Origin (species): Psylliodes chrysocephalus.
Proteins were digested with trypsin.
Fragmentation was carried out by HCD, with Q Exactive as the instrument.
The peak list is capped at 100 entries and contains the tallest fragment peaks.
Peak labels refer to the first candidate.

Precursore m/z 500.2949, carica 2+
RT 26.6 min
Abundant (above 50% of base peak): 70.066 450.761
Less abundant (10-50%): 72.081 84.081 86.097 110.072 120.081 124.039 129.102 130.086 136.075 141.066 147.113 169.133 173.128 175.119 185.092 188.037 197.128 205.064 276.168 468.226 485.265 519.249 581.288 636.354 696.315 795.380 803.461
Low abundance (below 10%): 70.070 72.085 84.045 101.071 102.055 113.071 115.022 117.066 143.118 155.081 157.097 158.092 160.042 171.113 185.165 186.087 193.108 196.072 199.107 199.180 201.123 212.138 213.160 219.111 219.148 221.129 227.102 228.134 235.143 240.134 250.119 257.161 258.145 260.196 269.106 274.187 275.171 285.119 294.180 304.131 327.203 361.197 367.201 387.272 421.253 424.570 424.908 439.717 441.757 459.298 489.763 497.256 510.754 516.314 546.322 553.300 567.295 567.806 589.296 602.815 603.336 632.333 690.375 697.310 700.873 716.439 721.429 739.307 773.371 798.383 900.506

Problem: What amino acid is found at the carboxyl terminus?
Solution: The residue is lysine (K).

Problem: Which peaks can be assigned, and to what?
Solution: 70.066 (Imm-P), 72.081 (Imm-V), 84.045 (Imm-Q-NH3), 84.081 (Imm-K-NH3), 86.097 (Imm-L/I), 101.071 (Imm-Q), 129.102 (y1-H2O), 130.086 (y1-NH3), 147.113 (y1), 169.133 (a2), 197.128 (b2), 257.161 (y2-H2O), 258.145 (y2-NH3), 275.171 (y2), 441.757 (y9-H2O++), 450.761 (y9++), 546.322 (y5), 803.461 (y8), 900.506 (y9)

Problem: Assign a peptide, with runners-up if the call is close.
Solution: VPSGLSALQK (high)
Probably mixed in: GM(ox)VDC(cam)FVR (2+, m/z 500.22): 175.119 (y1), 205.064 (b2), 274.187 (y2), 304.131 (b3), 421.253 (y3), 581.288 (y4), 696.315 (y5), 795.380 (y6)